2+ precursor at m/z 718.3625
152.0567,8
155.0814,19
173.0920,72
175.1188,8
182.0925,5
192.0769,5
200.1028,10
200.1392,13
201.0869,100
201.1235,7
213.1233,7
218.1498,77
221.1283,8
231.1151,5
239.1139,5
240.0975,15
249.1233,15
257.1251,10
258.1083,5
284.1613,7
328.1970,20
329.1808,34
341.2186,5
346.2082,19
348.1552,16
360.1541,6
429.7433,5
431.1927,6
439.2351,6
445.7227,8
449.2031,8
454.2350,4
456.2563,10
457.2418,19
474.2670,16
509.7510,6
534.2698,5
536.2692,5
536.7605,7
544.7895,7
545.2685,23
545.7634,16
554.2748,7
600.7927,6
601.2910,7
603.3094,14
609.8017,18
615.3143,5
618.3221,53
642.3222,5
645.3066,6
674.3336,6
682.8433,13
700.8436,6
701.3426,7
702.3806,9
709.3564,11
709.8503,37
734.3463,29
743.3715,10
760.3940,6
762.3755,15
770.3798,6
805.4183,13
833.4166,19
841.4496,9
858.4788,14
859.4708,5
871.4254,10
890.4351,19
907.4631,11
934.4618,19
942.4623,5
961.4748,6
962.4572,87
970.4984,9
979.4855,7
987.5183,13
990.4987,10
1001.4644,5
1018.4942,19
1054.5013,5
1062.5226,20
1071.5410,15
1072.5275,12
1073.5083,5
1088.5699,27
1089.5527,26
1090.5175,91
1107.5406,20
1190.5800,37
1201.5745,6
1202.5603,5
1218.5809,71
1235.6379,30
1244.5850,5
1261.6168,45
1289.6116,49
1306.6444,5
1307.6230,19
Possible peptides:
1. AEFTERVEQQAK (prob. 99%)
Mods: none; Molecular formula: C61H98N18O22; Error: +0.1 ppm; Matched intensity: 75%; Bond coverage: 11 of 11; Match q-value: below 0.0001; Source protein: cysteine-S-conjugate beta-lyase (SPO3220, Q5LNI4); Residues: 336-347; Observed mass: 1434.710 Da
Annotated peaks: 173.0920: a2, 200.1028: int. QA, 200.1392: y2-H2O, 201.0869: b2, 201.1235: y2-NH3, 218.1498: y2, 221.1283: int. FT-CO, 240.0975: int. EQ-H2O, 249.1233: int. FT, 257.1251: int. QQ, 258.1083: int. EQ, 328.1970: y3-H2O, 329.1808: y3-NH3, 346.2082: y3, 348.1552: b3, 429.7433: y7^2+, 431.1927: b4-H2O, 449.2031: b4, 456.2563: y4-H2O, 457.2418: y4-NH3, 474.2670: y4, 534.2698: int. FTER, 536.2692: y9-NH3^2+, 536.7605: b9-H2O^2+, 544.7895: y9^2+, 545.7634: b9^2+, 603.3094: y5, 618.3221: y10^2+, 645.3066: b11^2+, 674.3336: y11-NH3^2+, 682.8433: y11^2+, 702.3806: y6, 709.3564: p-H2O^2+, 709.8503: p-NH3^2+, 734.3463: b6, 805.4183: a7, 833.4166: b7, 841.4496: y7-NH3, 858.4788: y7, 934.4618: a8, 962.4572: b8, 970.4984: y8-NH3, 987.5183: y8, 1062.5226: a9, 1071.5410: y9-NH3, 1088.5699: y9, 1090.5175: b9, 1190.5800: a10, 1218.5809: b10, 1235.6379: y10, 1261.6168: a11, 1289.6116: b11

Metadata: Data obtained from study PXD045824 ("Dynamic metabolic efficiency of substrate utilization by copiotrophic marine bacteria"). The study's record names Alteromonas macleodii and Ruegeria pomeroyi DSS-3. Sample conditions: strain: DSS-3; material: cells; medium: glucose + acetate. Proteins were cut into peptides with trypsin. The instrument in this experiment was Orbitrap Fusion.